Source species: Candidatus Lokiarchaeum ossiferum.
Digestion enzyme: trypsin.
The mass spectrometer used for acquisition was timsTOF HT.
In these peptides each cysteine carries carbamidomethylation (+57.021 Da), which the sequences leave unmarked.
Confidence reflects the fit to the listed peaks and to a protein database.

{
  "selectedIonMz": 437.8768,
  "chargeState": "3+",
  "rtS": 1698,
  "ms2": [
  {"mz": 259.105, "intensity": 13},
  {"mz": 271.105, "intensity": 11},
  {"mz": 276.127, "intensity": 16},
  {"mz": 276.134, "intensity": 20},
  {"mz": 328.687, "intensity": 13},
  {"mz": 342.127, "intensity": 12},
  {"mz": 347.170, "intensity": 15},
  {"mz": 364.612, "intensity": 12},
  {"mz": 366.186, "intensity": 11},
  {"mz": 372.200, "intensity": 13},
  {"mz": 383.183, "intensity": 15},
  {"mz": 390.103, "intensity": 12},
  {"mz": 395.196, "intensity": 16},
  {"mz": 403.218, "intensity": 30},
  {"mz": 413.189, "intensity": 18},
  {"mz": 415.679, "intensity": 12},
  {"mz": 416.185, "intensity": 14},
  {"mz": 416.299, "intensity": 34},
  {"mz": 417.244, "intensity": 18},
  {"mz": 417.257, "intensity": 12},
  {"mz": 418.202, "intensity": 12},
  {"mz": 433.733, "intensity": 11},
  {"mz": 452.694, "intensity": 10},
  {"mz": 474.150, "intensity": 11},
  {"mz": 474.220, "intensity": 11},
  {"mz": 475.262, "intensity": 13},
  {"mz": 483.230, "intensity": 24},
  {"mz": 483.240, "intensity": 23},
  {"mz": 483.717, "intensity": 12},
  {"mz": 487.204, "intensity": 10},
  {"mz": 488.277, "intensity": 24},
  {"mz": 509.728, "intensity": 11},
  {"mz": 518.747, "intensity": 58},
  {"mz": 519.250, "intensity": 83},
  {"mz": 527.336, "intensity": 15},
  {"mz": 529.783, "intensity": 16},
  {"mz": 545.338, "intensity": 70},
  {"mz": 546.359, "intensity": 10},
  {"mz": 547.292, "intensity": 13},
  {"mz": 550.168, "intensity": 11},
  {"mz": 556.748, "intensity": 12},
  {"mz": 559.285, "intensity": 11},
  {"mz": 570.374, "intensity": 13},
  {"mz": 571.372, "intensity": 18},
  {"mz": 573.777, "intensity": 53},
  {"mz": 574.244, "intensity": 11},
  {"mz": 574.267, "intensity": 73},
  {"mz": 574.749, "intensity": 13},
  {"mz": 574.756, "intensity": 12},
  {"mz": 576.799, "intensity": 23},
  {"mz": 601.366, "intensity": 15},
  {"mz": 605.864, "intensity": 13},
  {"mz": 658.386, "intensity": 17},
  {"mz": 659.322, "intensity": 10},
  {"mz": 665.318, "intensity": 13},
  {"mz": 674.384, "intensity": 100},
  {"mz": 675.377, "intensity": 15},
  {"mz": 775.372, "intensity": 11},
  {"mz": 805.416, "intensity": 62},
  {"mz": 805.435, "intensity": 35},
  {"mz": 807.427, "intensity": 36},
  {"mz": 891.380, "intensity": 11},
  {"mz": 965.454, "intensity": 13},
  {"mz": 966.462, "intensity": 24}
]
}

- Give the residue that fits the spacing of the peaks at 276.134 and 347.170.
  The step is 71.036; alanine (A) has residue mass 71.037 and matches it.

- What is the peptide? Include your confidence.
  FQACMEEIRK [99%]

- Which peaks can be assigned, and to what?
  * 416.30 = y3
* 545.34 = y4
* 674.38 = y5
* 805.42 = y6
* 403.22 = y6++
* 965.45 = y7
* 483.23 = y7++
* 518.75 = y8++
* 276.13 = b2
* 347.17 = b3
* 527.34 = y4-H2O
* 328.69 = y5-H2O++
* 474.22 = y7-H2O++
* 573.78 = y9-H2O++
* 574.27 = y9-NH3++
* 259.11 = b2-NH3
* 574.24 = b9-H2O++
* 574.75 = b9-NH3++

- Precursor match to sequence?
  That is an error of -1.9 ppm, since the calculated m/z is 437.8777.

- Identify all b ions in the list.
  b2 and b3.

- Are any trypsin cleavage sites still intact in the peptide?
  1 skipped, after R9.